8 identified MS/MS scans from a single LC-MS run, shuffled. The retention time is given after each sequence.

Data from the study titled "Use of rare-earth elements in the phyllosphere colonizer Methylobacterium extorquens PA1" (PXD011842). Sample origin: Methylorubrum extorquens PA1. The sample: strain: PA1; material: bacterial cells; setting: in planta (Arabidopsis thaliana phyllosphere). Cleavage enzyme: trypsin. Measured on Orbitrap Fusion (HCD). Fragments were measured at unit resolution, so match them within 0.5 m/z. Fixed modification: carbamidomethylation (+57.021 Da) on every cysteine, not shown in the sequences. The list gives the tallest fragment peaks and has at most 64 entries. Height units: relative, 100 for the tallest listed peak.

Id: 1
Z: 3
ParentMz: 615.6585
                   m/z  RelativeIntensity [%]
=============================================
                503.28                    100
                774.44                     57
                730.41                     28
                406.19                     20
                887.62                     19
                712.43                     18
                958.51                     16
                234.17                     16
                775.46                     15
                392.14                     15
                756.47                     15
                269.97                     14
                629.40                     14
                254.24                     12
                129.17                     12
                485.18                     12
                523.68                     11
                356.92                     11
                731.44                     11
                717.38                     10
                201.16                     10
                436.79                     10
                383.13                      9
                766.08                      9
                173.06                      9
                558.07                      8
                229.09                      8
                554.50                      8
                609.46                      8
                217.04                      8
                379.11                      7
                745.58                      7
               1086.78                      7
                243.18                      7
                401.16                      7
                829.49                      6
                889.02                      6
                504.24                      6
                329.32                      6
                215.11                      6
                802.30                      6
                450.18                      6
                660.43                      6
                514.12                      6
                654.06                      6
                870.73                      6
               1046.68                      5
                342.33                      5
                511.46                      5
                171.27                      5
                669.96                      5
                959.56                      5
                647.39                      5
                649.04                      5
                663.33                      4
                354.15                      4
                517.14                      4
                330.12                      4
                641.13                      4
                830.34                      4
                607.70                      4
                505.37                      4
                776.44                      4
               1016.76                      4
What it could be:
* GGKSEVATVELGTLPGDSK (confidence 99%)
Fragment ions:
129.17 y1-18
215.11 a3
234.17 y2
243.18 b3
406.19 y4
485.18 y5-18
503.28 y5
504.24 y5 isotope
629.40 b7
712.43 b8-18
717.38 y7
730.41 b8
731.44 b8 isotope
756.47 y8-18
774.44 y8
775.46 y8 isotope
829.49 b9
830.34 b9 isotope
887.62 y9
958.51 b10
959.56 b10 isotope
Eluted at 47.2 min

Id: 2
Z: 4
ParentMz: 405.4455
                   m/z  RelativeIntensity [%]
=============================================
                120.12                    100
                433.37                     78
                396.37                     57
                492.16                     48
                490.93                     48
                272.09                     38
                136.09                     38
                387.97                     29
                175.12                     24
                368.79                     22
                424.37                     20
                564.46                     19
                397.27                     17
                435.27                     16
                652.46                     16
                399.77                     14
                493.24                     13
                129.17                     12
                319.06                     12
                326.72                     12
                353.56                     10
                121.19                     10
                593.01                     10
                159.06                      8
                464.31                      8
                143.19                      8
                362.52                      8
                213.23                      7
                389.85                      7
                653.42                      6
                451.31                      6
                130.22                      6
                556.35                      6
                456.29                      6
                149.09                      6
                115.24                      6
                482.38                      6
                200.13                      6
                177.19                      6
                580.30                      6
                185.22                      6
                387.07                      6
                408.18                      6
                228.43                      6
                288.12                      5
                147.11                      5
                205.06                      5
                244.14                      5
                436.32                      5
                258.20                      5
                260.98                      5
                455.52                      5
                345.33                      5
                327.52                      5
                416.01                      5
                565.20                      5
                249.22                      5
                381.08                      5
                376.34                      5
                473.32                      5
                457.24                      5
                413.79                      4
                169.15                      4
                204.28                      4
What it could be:
* RDYGFDEREYLR (confidence 99%)
Fragment ions:
120.12 imm(F)
129.17 a1
136.09 imm(Y)
175.12 y1
244.14 a2
272.09 b2
288.12 y2
368.79 b6-18^2 or y5^2
424.37 y6-18^2
433.37 y6^2
435.27 b3
436.32 b3 isotope
451.31 y3
490.93 y7^2
492.16 b4
493.24 b4 isotope
564.46 y8^2
580.30 y4
593.01 y9^2
Eluted at 42.4 min

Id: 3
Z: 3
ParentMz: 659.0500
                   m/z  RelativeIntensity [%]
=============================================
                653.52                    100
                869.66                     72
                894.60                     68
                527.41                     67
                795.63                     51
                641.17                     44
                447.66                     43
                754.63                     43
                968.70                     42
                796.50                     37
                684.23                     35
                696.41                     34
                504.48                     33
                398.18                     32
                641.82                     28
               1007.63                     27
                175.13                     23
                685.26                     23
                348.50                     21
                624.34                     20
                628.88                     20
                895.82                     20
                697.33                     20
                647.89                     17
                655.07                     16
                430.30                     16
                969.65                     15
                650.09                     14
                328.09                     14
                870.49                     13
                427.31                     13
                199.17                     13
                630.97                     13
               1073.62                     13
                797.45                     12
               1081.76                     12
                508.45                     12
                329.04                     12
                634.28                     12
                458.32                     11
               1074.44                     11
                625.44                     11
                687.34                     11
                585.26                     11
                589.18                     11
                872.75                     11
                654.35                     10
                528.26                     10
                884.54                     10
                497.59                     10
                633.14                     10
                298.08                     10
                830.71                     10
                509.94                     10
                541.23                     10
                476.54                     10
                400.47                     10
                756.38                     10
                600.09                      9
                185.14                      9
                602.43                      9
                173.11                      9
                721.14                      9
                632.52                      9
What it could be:
* RLPEAEVVLVDINPAALR (confidence 99%)
Fragment ions:
175.13 y1
398.18 b7^2
430.30 y4
447.66 b8^2
504.48 b9^2
527.41 y5
528.26 y5 isotope
653.52 p-18^3
696.41 b6
697.33 b6 isotope
754.63 y7
795.63 b7
869.66 y8
870.49 y8 isotope
894.60 b8
968.70 y9
969.65 y9 isotope
1007.63 b9
1081.76 y10
Eluted at 79.2 min

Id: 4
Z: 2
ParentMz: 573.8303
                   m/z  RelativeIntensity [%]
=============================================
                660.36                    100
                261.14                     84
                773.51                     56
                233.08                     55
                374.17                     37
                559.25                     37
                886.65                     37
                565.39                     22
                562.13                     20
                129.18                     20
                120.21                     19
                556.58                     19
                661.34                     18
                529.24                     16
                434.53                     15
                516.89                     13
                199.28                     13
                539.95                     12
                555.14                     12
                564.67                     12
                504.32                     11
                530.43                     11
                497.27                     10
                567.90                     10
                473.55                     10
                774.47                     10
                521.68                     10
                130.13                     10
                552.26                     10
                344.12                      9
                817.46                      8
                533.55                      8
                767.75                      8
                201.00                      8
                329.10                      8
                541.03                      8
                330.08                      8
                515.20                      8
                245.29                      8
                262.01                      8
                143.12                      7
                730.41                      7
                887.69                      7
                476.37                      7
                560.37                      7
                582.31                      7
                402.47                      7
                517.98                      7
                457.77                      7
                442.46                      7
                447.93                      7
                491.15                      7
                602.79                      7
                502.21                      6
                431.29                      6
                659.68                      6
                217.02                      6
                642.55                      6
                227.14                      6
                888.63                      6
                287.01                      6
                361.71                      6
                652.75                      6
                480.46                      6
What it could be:
* IFLITGPTER (confidence 99%)
Fragment ions:
120.21 imm(F)
233.08 a2
261.14 b2
374.17 b3
502.21 y4
559.25 y5
564.67 p-18^2
660.36 y6
661.34 y6 isotope
773.51 y7
774.47 y7 isotope
886.65 y8
887.69 y8 isotope
Eluted at 62.7 min

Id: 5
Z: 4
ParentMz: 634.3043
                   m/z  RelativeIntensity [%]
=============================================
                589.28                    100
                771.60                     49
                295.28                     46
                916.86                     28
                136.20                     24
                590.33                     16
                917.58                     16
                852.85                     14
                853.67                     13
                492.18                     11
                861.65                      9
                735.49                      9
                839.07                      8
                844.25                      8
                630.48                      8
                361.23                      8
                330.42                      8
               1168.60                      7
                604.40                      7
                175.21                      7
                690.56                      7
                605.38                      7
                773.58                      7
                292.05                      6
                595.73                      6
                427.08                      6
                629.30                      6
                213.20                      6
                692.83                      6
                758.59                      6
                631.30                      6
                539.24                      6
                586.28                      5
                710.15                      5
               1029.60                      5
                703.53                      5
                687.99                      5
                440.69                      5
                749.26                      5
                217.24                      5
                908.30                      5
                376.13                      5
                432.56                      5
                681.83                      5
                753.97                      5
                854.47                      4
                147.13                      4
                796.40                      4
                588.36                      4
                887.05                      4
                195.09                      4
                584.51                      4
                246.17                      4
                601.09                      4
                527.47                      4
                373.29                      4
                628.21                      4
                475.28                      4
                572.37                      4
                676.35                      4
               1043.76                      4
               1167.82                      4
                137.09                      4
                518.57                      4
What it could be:
* HGFLAFNEIHPDYYQIPMADR (confidence 98%)
Fragment ions:
136.20 imm(Y)
175.21 y1
195.09 b2
295.28 y5^2
361.23 y3
475.28 y4-17
492.18 y4
589.28 y5
590.33 y5 isotope
771.60 b13^2
844.25 b14-18^2 or b14-17^2
852.85 b14^2
916.86 b15^2
1029.60 b9
Eluted at 75.1 min

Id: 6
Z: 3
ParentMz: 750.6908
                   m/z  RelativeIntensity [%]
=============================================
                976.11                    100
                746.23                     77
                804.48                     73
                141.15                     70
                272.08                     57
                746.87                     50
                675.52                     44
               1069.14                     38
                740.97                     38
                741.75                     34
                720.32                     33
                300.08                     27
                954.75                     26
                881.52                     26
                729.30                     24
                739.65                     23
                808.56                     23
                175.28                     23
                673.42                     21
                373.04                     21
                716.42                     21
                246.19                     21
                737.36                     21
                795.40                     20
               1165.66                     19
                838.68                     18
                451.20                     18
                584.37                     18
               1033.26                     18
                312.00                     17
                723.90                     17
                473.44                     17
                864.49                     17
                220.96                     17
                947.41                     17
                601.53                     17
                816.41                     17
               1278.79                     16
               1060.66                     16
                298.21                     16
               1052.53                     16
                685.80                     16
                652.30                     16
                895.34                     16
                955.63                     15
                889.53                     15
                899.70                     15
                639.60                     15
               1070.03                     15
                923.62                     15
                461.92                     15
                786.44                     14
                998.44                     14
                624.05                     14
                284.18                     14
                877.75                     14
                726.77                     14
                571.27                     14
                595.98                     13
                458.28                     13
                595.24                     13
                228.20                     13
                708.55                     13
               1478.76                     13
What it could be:
* IWDEVEAELLEDFDNKER (confidence 99%)
Fragment ions:
175.28 y1
272.08 a2
300.08 b2
786.44 b13-18^2
795.40 b13^2 or y13-18^2
804.48 y13^2
808.56 y6
923.62 y7
976.11 y16^2
1052.53 y8
1069.14 y17^2
1165.66 y9
1278.79 y10
1478.76 y12
Eluted at 92.8 min

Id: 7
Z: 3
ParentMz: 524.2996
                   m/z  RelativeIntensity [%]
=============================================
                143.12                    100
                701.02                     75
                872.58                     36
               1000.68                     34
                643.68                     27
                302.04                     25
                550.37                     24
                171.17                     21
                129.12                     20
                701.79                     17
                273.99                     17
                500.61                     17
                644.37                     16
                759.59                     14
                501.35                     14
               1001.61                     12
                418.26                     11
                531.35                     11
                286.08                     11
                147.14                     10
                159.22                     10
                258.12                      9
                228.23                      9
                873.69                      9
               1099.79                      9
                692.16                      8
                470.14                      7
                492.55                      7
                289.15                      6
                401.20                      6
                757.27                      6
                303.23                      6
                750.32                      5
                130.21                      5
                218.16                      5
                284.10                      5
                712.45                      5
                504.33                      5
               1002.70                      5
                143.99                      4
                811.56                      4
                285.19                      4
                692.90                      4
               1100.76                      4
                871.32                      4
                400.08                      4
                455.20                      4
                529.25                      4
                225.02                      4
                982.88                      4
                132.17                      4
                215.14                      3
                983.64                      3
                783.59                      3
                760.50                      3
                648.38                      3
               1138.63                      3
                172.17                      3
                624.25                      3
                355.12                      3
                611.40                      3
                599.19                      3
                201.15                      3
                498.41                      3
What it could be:
* AVDWVKLDLLEAAK (confidence 99%)
Fragment ions:
129.12 y1-18
143.12 a2
147.14 y1
159.22 imm(W)
171.17 b2
201.15 y2-17
218.16 y2
258.12 a3
286.08 b3
289.15 y3
401.20 y4-17
418.26 y4
500.61 y13^3 or y9^2
531.35 y5
550.37 y10^2
643.68 y11^2
644.37 y6
701.02 y12^2
759.59 y7
760.50 y7 isotope
872.58 y8
873.69 y8 isotope
1000.68 y9
1001.61 y9 isotope
1099.79 y10
1100.76 y10 isotope
Eluted at 78.3 min

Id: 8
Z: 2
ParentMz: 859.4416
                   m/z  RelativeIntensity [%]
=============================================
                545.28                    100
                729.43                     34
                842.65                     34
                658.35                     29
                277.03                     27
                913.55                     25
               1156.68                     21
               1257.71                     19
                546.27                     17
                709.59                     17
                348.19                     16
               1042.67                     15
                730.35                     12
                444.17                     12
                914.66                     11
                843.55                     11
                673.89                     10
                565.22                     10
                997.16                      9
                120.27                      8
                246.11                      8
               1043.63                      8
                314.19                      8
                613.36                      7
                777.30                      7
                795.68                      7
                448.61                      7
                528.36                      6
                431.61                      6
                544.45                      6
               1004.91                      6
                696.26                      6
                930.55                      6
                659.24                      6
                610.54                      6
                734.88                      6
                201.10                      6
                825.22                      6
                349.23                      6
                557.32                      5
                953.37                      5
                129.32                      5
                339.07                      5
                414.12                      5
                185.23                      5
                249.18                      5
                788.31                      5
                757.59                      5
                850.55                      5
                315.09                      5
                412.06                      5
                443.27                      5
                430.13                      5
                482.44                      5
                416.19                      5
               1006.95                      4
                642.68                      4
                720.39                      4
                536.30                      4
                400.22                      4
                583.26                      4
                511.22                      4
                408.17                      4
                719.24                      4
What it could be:
* FEALTNEALALPSDAR (confidence 99%)
Fragment ions:
246.11 y2
249.18 a2
277.03 b2
348.19 b3
443.27 b4-18
528.36 y5-17
544.45 b5-18
545.28 y5
546.27 y5 isotope
658.35 y6 or b6-18
729.43 y7
730.35 y7 isotope
788.31 b7-17
842.65 y8
843.55 y8 isotope
850.55 p-18^2
913.55 y9
914.66 y9 isotope
1042.67 y10
1156.68 y11
1257.71 y12
Eluted at 71.8 min